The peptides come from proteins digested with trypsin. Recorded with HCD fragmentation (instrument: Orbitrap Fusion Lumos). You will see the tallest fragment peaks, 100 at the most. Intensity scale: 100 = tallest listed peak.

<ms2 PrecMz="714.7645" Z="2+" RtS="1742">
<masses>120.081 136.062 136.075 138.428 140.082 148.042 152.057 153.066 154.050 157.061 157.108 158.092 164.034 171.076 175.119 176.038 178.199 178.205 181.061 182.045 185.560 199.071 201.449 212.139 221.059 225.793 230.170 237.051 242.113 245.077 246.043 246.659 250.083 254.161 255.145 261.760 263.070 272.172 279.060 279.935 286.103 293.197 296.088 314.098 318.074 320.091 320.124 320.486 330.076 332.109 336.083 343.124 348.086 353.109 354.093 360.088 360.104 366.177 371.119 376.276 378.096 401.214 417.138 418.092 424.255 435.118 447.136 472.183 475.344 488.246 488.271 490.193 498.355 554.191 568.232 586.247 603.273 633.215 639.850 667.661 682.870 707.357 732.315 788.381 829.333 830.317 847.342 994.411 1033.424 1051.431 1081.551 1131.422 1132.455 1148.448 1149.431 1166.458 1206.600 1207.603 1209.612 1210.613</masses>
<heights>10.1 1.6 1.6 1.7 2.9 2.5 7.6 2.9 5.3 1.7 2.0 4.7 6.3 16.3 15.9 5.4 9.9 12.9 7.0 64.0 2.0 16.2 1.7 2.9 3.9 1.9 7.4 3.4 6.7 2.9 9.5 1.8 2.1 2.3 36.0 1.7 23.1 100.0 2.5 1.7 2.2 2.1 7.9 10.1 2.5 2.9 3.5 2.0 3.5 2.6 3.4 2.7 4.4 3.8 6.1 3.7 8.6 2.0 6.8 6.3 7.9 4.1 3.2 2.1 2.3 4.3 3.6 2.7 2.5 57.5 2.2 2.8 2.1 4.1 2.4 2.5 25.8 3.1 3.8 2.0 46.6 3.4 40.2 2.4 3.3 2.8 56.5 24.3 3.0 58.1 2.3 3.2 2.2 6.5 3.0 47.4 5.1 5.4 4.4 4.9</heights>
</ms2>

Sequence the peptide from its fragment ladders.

Charge 2+ and m/z 714.7645 put the neutral mass of the precursor at 1427.514 Da.

y ladder, starting at 19.018 for water plus a proton, read from the C-terminus:
y1 175.119: +156.101 = R
y2 272.172: +97.053 = P
y3 401.214: +129.042 = E
y4 488.246: +87.032 = S
y5 603.273: +115.027 = D
y6 732.315: +129.042 = E
y7 847.342: +115.027 = D
y8 994.411: +147.069 = F
y9 1051.431: +57.020 = G
y10 1166.458: +115.027 = D
From the last y ion to the whole peptide (MH+): 262.06 = a gap that fits D + M(+15.99), or M + M (order open)

With a proton (1.007) as the starting point, the b ladder from the N-terminus reads:
b2 263.070: +262.063 = a gap that fits D + M(+15.99), or M + M (order open)
b3 378.096: +115.026 = D
b4 435.118: +57.022 = G

That gives {262.063}DGFDEDSEPR; these steps do not settle the rest.

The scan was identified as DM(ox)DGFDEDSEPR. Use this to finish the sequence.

DM(ox) weighs 262.062, for the gap of 262.063.
Total: 1427.515 Da calculated, 1427.514 Da from the precursor.

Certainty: 99%
Assigned peaks: 120.081 [imm(F)], 157.108 [y1-18], 158.092 [y1-17], 175.119 [y1], 199.071 [b2-64], 245.077 [int DE], 254.161 [y2-18], 255.145 [y2-17], 263.070 [b2], 272.172 [y2], 314.098 [b3-64], 320.091 [int M(ox)DG], 320.124 [int DGF], 332.109 [int EDS], 360.088 [b3-18], 360.104 [int DED], 371.119 [b4-64], 378.096 [b3], 401.214 [y3], 435.118 [b4], 447.136 [int DEDS], 488.246 [y4], 586.247 [y5-17], 603.273 [y5], 633.215 [b6-64], 732.315 [y6], 829.333 [y7-18], 830.317 [y7-17], 847.342 [y7], 994.411 [y8], 1033.424 [y9-18], 1051.431 [y9], 1148.448 [y10-18], 1149.431 [y10-17], 1166.458 [y10]